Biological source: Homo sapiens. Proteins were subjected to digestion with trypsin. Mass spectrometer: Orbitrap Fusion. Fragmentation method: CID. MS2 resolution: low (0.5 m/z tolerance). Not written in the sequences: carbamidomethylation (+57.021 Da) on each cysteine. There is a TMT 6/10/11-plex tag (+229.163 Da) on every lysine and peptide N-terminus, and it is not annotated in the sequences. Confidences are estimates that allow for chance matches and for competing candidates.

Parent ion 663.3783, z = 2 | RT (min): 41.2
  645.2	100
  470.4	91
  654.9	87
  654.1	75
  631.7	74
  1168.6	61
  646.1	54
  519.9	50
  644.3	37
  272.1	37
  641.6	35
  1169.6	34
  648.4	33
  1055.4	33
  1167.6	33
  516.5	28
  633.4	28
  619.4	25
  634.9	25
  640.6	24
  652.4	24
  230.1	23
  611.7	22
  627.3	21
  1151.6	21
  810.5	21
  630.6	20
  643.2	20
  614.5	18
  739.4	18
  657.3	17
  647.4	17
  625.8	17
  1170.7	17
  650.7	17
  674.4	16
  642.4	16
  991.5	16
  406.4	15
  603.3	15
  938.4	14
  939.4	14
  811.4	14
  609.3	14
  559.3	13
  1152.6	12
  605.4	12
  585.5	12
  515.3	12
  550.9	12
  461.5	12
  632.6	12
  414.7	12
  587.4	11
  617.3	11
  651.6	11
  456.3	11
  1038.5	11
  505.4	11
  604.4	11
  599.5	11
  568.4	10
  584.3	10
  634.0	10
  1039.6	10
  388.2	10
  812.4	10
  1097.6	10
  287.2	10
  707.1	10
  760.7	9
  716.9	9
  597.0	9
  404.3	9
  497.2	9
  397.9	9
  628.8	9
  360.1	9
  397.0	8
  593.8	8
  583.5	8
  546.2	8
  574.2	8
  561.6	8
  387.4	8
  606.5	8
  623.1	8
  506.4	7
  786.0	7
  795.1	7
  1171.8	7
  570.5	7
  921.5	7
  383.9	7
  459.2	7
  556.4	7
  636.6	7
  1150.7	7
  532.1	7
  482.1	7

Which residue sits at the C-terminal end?
Arginine (R).

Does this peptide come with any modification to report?
Modifications to report: none.

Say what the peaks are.
387.4: y3
515.3: y4
652.4: y5
739.4: y6
810.5: y7
938.4: y8
287.2: b1
388.2: b2
516.5: b3
587.4: b4
674.4: b5
1038.5: b8
519.9: b8++
1151.6: b9
570.5: b4-NH3
657.3: b5-NH3
559.3: a4
654.1: p-H2O++
1152.6: b9 iso1

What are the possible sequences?
GTQASHQVLR 0.99

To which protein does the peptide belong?
Transformation/transcription domain-associated protein (TRRAP, Q9Y4A5), residues 3626 to 3635.

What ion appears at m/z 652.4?
What appears at m/z 652.4 is y5, namely the last 5 residues (HQVLR), charge 1+.

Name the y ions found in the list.
y3, y4, y5, y6, y7 and y8.